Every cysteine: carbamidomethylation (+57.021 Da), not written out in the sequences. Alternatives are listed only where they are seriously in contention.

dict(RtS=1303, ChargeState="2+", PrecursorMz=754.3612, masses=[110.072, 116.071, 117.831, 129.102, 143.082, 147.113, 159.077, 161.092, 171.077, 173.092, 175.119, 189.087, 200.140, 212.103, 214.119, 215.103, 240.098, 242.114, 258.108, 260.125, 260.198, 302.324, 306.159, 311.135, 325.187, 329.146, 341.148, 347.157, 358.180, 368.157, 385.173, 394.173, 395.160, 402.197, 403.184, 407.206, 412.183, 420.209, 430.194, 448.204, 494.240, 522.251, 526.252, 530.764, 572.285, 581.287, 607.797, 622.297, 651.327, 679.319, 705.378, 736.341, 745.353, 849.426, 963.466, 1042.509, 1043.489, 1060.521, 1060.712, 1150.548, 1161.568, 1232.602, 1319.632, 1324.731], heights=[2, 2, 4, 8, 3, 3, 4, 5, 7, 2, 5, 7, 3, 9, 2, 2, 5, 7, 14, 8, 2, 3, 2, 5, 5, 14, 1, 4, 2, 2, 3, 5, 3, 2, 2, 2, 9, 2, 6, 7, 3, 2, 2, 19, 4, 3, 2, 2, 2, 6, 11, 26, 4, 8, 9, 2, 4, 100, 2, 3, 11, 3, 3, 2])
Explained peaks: 175.12 -> y1; 306.16 -> y2; 407.21 -> y3; 494.24 -> y4; 622.30 -> y5; 679.32 -> y6; 736.34 -> y7; 849.43 -> y8; 963.47 -> y9; 1060.52 -> y10; 530.76 -> y10++; 1161.57 -> y11; 581.29 -> y11++; 1232.60 -> y12; 1319.63 -> y13; 189.09 -> b2; 347.16 -> b4; 448.20 -> b5; 1042.51 -> y10-H2O; 1043.49 -> y10-NH3; 522.25 -> y10-NH3++; 572.29 -> y11-H2O++; 607.80 -> y12-H2O++; 171.08 -> b2-H2O; 258.11 -> b3-H2O; 329.15 -> b4-H2O; 430.19 -> b5-H2O; 161.09 -> a2; 420.21 -> a5; 745.35 -> p-H2O++; 159.08 -> int SA; 173.09 -> int AT; 212.10 -> int PN; 242.11 -> int TSA-H2O; 260.13 -> int TSA; 325.19 -> int PNL
Proposed sequence: STSATPNLGGQSTMR (confidence 0.99)
Modified residues: none; Calculated monoisotopic mass: 1506.7097 Da; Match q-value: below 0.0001; Measured neutral mass: 1506.708 Da; Stretches of unproven order: S1-T2

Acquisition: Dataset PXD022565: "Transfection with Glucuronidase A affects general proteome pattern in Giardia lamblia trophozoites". The biological material was derived from Giardia duodenalis assemblage B. Experimental condition: strain: WBC6; material: trophozoites; genotype: wild type (untransfected); medium: modified TYI-S-33. Enzyme: trypsin. For these measurements the instrument was Q Exactive HF and fragmentation was done by HCD.